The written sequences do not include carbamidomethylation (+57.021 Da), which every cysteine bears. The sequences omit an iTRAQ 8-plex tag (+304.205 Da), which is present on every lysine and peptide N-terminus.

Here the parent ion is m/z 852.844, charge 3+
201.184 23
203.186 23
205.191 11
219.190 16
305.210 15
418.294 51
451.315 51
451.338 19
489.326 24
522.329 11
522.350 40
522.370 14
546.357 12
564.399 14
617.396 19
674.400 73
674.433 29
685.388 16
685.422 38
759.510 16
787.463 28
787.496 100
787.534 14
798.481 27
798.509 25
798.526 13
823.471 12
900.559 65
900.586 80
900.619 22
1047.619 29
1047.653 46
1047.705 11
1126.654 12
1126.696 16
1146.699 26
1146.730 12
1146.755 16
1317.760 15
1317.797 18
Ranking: {"IAGAGLLFVGGGIGGTILYAK": 0.99}
Mods: only the fixed ones | Molecular formula: C106[13C]14H198N28[15N]2O30 | Share of listed intensity explained: 50% | Bonds covered: 14 of 20 | Observed mass: 2555.510 Da | Stretches of unproven order: G5-L6, G14-I17
Annotated peaks: y(1)+ = 451.32; y(2)+ = 522.35; y(3)+ = 685.42; y(4)+ = 798.51; y(8)+ = 1126.70; b(1)+ = 418.29; b(2)+ = 489.33; b(3)+ = 546.36; b(4)+ = 617.40; b(6)+ = 787.50; b(7)+ = 900.59; b(8)+ = 1047.65; b(9)+ = 1146.73; b(12)+ = 1317.80; a(6)+ = 759.51

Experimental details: The material is from Felis catus. Sample conditions: time: 7 days post-infection. Enzyme used for proteolysis: trypsin. Mass spectrometer used: TripleTOF 5600.